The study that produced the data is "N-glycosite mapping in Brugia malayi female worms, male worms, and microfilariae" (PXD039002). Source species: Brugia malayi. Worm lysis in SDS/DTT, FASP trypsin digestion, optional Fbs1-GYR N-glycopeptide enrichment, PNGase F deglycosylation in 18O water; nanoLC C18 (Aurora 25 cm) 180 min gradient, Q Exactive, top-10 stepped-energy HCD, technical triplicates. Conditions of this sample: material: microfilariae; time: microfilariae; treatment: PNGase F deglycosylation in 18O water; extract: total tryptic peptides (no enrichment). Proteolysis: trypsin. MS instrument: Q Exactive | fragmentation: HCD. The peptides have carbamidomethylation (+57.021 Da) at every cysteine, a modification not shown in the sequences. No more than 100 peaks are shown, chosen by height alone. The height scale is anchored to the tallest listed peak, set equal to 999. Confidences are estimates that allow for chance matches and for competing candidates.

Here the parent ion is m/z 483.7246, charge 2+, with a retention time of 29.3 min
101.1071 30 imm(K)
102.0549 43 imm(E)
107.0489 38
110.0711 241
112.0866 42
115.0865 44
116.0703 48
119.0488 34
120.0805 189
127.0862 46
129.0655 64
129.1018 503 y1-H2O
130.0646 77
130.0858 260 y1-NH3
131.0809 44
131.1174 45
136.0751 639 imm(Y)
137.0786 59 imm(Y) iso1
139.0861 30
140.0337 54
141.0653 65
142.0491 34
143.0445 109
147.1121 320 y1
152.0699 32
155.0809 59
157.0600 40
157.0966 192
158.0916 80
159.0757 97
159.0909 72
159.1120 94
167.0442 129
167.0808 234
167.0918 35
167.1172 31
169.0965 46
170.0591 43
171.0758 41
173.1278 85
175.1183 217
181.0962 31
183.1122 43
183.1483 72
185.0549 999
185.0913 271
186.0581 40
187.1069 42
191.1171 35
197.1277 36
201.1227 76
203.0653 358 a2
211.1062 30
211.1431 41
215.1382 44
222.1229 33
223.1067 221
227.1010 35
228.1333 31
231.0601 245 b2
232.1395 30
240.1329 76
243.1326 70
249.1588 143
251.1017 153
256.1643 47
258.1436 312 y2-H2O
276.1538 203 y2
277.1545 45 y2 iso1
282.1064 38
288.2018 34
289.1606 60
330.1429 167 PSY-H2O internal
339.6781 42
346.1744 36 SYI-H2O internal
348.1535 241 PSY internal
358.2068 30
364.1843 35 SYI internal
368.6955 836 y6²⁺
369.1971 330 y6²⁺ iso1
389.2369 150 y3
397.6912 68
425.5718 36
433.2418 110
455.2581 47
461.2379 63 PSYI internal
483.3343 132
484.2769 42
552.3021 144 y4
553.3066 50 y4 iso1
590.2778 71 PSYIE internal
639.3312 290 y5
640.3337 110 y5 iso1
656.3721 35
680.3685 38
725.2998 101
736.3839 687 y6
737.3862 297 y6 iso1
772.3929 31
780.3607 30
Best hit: DDPSYIEK [secure]
Mass error: +0.5 ppm; Intensity explained: 51%; Bond coverage: 6 of 7; Observed mass: 965.435 Da; Order not fixed by the main ion series: none